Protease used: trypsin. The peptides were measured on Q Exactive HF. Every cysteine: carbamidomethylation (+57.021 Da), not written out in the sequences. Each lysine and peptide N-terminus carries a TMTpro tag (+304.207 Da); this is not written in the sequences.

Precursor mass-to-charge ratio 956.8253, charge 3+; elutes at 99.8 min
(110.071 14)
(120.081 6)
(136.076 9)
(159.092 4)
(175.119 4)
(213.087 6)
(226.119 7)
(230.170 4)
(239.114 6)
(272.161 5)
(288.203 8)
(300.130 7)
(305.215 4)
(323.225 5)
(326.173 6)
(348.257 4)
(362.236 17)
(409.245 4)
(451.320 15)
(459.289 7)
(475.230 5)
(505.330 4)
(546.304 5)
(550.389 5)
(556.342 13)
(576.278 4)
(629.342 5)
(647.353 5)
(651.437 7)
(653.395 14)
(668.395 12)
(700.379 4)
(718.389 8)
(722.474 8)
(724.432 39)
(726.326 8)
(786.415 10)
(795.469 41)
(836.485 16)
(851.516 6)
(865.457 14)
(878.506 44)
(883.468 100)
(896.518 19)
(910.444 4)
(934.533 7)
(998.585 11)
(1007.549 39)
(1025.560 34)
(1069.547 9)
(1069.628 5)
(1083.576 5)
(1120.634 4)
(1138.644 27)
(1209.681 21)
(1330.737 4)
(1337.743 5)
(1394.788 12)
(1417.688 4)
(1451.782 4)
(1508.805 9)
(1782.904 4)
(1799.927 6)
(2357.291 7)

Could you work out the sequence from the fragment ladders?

Precursor neutral mass is 2867.454 Da (m/z 956.8253, charge state 3+).

In the y series, reading runs from the C-terminus and begins at water plus a proton (19.018):
y(n) 475.230: +456.212 = residues left unassigned
y(n) 576.278: +101.048 = T
y(n) 786.415: +210.137 = tentatively L/I + P, order unknown
y(n) 883.468: +97.053 = P
y(n) 1069.547: +186.079 = W
y(n) 1417.688: +348.141 = residues left unassigned
From the final y ion to the whole peptide (MH+): 1450.77 = residues left unassigned

From a start of one proton (1.007), the b ions read from the N-terminal end:
b1 362.236: +361.229 = G with the terminal +304.21
b2 459.289: +97.053 = P
b3 556.342: +97.053 = P
b4 653.395: +97.053 = P
b5 724.432: +71.037 = A
b6 795.469: +71.037 = A
b7 896.518: +101.049 = T
b8 1025.560: +129.042 = E
b9 1138.644: +113.084 = L/I
b10 1209.681: +71.037 = A
b11 1337.743: +128.062 = Q
b12 1451.782: +114.039 = N
b13 1508.805: +57.023 = G
b15 1799.927: +291.122 = tentatively Q + Y, order unknown

The steps fix GPPPAATELAQNG{291.122}WP{210.137}T{456.212}, where a mass stands for residues that they leave open. Leu and Ile weigh the same, so both are written L.

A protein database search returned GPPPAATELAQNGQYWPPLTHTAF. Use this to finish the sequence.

QY accounts for the 291.122 gap (calc. 291.122).
PL accounts for the 210.137 gap (calc. 210.137).
HTAF accounts for the 456.212 gap (calc. 456.212).
Peptide mass: 2867.457 Da (calculated).

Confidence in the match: confident
What each peak is: {"imm(H)": 110.071, "imm(F)": 120.081, "imm(Y)": 136.076, "imm(W)": 159.092, "int(TH)": 239.114, "int(QNG)": 300.130, "cleaved tag": 305.215, "b1+": 362.236, "int(PPLT)": 409.245, "b2+": 459.289, "y4+": 475.230, "int(PPLTH)": 546.304, "b3+": 556.342, "y5+": 576.278, "int(PPLTHT)": 647.353, "b4+": 653.395, "b5+": 724.432, "y7+": 786.415, "b6+": 795.469, "y8-H2O+": 865.457, "b7-H2O+": 878.506, "y8+": 883.468, "b7+": 896.518, "b8-H2O+": 1007.549, "b8+": 1025.560, "y9+": 1069.547, "b9-H2O+": 1120.634, "b9+": 1138.644, "b10+": 1209.681, "b11+": 1337.743, "y12+": 1417.688, "b12+": 1451.782, "b13+": 1508.805, "b15-NH3+": 1782.904, "b15+": 1799.927}